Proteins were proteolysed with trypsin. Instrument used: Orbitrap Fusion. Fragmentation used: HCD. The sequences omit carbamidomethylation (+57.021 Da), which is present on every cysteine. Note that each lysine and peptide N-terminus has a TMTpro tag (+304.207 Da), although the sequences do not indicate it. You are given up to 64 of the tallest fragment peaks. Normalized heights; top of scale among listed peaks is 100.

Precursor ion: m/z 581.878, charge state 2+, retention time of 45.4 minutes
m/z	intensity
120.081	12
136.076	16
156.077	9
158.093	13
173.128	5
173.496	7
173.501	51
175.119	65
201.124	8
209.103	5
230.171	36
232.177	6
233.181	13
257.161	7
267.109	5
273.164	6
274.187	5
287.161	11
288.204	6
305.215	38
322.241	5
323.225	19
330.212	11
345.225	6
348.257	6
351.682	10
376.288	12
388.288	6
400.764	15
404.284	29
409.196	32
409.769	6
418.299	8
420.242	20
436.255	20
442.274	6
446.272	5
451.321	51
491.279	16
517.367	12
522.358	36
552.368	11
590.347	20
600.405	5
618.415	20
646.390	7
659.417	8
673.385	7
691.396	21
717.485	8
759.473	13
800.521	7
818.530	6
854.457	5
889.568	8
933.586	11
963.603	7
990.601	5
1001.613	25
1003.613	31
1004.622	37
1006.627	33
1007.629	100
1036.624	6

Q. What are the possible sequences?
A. VLTVTAVR (almost certain, 99%)

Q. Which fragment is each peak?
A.
* 175.119 = y1
* 274.187 = y2
* 345.225 = y3
* 446.272 = y4
* 646.390 = y6
* 759.473 = y7
* 404.284 = b1
* 517.367 = b2
* 618.415 = b3
* 717.485 = b4
* 818.530 = b5
* 889.568 = b6
* 158.093 = y1-NH3
* 257.161 = y2-NH3
* 600.405 = b3-H2O
* 800.521 = b5-H2O
* 376.288 = a1
* 305.215 = intact tag

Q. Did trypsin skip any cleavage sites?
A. None were missed.

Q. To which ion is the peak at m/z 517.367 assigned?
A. What appears at m/z 517.367 is b2, namely the first 2 residues (VL), charge 1+.

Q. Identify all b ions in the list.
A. b1, b2, b3, b4, b5 and b6.

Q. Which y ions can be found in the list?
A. y1, y2, y3, y4, y6 and y7.